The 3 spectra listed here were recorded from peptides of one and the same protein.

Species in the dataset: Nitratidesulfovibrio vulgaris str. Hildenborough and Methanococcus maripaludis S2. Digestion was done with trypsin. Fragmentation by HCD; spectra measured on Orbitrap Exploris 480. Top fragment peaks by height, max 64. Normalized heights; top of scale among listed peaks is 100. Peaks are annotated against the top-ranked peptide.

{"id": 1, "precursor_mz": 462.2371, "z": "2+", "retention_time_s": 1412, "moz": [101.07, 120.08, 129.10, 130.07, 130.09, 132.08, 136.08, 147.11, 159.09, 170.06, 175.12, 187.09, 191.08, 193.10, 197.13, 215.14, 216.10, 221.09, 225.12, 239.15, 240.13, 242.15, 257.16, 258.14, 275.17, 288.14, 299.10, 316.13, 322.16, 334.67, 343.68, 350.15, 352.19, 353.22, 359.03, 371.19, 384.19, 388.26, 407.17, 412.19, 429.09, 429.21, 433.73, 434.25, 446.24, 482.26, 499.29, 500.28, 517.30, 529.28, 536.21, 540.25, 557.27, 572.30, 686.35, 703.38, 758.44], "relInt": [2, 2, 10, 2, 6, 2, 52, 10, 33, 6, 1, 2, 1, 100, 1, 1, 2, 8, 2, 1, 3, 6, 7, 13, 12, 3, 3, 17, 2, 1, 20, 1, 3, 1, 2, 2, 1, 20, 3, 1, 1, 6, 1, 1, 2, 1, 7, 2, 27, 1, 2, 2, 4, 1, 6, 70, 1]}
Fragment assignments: y1 +K (147.11), y2 +Q (275.17), y3 +I (388.26), y4 +E (517.30), y5 +W (703.38), y5(2+) (352.19), y6(2+) +Y (433.73), b2 +GY (221.09), b3 +W (407.17), b4 +E (536.21), y1-H2O (129.10), y1-NH3 (130.09), y2-H2O (257.16), y2-NH3 (258.14), y4-H2O (499.29), y5-NH3 (686.35), y5-NH3(2+) (343.68), a2 (193.10), int IQ (242.15), int WE-CO (288.14), int WE (316.13), int YW-CO (322.16), int YW (350.15), int EIQ (371.19), int WEI (429.21), int WEIQ (557.27), Q immonium (101.07), Y immonium (136.08), W immonium (159.09)
Candidate: GYWEIQK (99%)

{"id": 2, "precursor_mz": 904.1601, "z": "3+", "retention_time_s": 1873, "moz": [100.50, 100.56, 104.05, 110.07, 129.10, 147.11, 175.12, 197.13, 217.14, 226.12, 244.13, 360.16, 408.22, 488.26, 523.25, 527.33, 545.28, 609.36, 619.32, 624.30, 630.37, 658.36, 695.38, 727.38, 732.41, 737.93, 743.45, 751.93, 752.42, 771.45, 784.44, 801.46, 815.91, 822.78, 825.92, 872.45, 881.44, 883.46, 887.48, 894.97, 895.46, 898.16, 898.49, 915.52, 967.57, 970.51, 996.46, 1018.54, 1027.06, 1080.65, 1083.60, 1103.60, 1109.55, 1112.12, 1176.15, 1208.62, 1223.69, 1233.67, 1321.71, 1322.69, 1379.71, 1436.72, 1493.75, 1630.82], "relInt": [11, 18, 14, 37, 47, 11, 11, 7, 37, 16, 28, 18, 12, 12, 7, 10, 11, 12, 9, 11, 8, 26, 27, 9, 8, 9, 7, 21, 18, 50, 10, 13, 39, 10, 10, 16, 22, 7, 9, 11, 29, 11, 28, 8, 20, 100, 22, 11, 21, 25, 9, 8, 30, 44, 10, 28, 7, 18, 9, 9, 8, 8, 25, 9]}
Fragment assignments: y1 +K (147.11), y3 +NF (408.22), y4 +D (523.25), y5 +T (624.30), y7 +EK (881.44), y8 +D (996.46), y9 +I (1109.55), y10 +V (1208.62), y11 +I (1321.71), y12 +D (1436.72), y13 +G (1493.75), y14 +H (1630.82), y14(2+) (815.91), y15(2+) +I (872.45), y17(2+) +PV (970.51), y18(2+) +I (1027.06), y19(2+) +L (1083.60), y20(2+) +G (1112.12), y21(2+) +K (1176.15), y21(3+) (784.44), y22(2+) +D (1233.67), y22(3+) (822.78), b3 +MLD (360.16), b4 +K (488.26), b5 +G (545.28), b6 +L (658.36), b7 +I (771.45), b9 +PV (967.57), b10 +I (1080.65), b11(2+) +H (609.36), b13(2+) +GD (695.38), b14(2+) +I (751.93), b15(2+) +V (801.46), b17(2+) +ID (915.52), y1-H2O (129.10), y18-NH3(2+) (1018.54), y20-NH3(2+) (1103.60), a2 (217.14), a6 (630.37), a7 (743.45), parent-H2O(3+) (898.16), parent-NH3(3+) (898.49), int PV (197.13), int DK (244.13), int PVIHGD (619.32), M immonium (104.05), H immonium (110.07)
Candidate: MLDKGLIPVIHGDIVIDEKTDNFK (99%)

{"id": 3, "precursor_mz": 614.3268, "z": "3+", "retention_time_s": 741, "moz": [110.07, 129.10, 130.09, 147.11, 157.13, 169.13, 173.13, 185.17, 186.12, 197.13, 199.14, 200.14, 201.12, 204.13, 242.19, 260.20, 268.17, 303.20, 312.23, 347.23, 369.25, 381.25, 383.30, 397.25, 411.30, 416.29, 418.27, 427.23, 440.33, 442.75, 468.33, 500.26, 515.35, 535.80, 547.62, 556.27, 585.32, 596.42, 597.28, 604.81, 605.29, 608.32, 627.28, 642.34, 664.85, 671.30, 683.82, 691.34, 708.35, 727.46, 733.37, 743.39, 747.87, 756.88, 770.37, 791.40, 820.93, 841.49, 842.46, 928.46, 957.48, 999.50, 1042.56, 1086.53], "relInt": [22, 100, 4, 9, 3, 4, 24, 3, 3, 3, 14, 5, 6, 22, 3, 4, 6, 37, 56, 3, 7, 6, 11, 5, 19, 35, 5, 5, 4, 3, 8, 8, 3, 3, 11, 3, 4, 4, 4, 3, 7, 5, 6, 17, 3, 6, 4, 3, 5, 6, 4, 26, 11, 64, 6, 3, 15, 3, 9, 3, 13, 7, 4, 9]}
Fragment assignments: y1 +K (147.11), y2 +L (260.20), y3 +H (397.25), y5 +GM (585.32), y6 +G (642.34), y7 +T (743.39), y8 +V (842.46), y9 +D (957.48), y10 +E (1086.53), y13(2+) +SNK (708.35), y14(2+) +P (756.88), y15(2+) +K (820.93), y15(3+) (547.62), b2 +SL (201.12), b8(2+) (442.75), b9(2+) +D (500.26), y1-H2O (129.10), y1-NH3 (130.09), y2-H2O (242.19), y14-H2O(2+) (747.87), a2 (173.13), parent-H2O(3+) (608.32), int KPSN (427.23), int PSNKE (556.27), int PSNKED (671.30), H immonium (110.07)
Candidate: SLKPSNKEDVTGGMHLK (99%)

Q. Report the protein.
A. Isopentenyl phosphate kinase (MMP1645, Q6LWR2, Methanococcus maripaludis).

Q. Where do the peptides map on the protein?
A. GYWEIQK (78-84), MLDKGLIPVIHGDIVIDEKTDNFK (131-154), SLKPSNKEDVTGGMHLK (205-221).

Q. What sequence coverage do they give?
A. 19% of the protein: 48 of 257 residues.